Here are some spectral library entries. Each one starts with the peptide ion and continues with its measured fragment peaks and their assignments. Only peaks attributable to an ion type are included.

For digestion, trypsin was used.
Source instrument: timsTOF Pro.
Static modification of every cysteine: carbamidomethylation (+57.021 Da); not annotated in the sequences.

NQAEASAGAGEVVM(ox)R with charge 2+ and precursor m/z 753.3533
443.186 ... 323 b4+;
514.223 ... 298 b5+;
520.288 ... 354 y4+;
583.246 ... 409 b6-H2O+;
601.257 ... 130 b6+;
649.330 ... 91 y5+;
770.415 ... 104 y8-CH4SO+;
834.408 ... 999 y8+;
905.445 ... 742 y9+;
928.477 ... 286 y10-CH4SO+;
992.481 ... 747 y10+;
1192.563 ... 111 y12+;
1199.590 ... 168 y13-CH4SO+
Confidence: 99%